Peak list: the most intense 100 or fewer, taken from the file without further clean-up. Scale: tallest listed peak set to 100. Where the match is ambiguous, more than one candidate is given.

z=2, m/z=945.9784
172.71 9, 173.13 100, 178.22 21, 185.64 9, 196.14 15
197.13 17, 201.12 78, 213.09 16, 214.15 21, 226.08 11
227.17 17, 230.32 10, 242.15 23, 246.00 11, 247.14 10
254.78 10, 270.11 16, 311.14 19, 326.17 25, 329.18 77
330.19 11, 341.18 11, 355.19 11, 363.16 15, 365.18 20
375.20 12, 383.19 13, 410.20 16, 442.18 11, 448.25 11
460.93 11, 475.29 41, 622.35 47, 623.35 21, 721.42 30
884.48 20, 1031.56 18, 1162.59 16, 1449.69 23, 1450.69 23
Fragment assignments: 173.13 a2, 201.12 b2, 214.15 int LQ-28, 242.15 int LQ, 247.14 int VF, 311.14 int FY, 329.18 b3, 330.19 b3 13C, 363.16 int FSQ, 410.20 int FYV, 442.18 int MFY, 475.29 y4, 622.35 y5, 623.35 y5 13C, 721.42 y6, 884.48 y7, 1031.56 y8, 1162.59 y9, 1449.69 y12, 1450.69 y12 13C
ID: SLQIGTEMFYVFSQIK, 99%
Theoretical neutral mass: 1889.9597 Da; Mass error: -9.2 ppm; Explained intensity: 69%; Neutral mass: 1889.942 Da

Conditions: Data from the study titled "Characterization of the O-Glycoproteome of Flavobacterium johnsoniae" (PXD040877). Sample species: Flavobacterium johnsoniae UW101. Conditions of this sample: strain: UW101; material: soluble fraction; extract: SDS-PAGE gel bands, trypsin digest. Digestion of the proteins employed trypsin. Run on Orbitrap Fusion Lumos.